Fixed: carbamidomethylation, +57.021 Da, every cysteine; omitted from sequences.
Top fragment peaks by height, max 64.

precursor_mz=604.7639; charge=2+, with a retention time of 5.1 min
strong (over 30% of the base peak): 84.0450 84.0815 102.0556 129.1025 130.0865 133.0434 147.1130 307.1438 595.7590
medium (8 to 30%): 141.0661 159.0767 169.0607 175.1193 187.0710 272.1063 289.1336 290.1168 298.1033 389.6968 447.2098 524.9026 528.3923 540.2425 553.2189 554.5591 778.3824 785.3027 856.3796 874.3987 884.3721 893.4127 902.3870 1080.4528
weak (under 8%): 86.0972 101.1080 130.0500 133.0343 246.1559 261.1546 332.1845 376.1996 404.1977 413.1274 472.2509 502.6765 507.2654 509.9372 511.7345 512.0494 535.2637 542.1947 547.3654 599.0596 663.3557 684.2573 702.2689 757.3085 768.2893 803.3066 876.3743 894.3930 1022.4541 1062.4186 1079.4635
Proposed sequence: EGEDDRTVCK 99%
Calculated monoisotopic mass: 1207.5139 Da | Error: -0.6 ppm | Cleavages seen: 9 of 9 | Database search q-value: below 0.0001 | Protein's organism: Mus musculus | Stretches of unproven order: none
Annotation: {"immonium E-H2O": 84.05, "immonium K-NH3": 84.08, "immonium K": 101.11, "a1": 102.06, "y1-H2O": 129.10, "y1-NH3": 130.09, "immonium C(cam)": 133.04, "y1": 147.11, "a2": 159.08, "b2-H2O": 169.06, "b2": 187.07, "y2-H2O": 289.13, "y2-NH3": 290.12, "b3-H2O": 298.10, "y2": 307.14, "y5²⁺": 332.18, "y6²⁺": 389.70, "b4-H2O": 413.13, "y7²⁺": 447.21, "int DRTV": 472.25, "y4": 507.27, "y8²⁺": 511.73, "y9²⁺": 540.24, "p-H2O²⁺": 595.76, "y5": 663.36, "b6-H2O": 684.26, "b6": 702.27, "y6": 778.38, "b7-H2O": 785.30, "b7": 803.31, "y7-NH3": 876.37, "b8-H2O": 884.37, "y7": 893.41, "b8": 902.39, "y8": 1022.45, "b9": 1062.42, "y9": 1079.46}

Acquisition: Source species: Mus musculus. Sample details: strain: GAN-KP gastric cancer cells; material: extracellular vesicles from conditioned medium. Protease: trypsin. Source instrument: Q Exactive.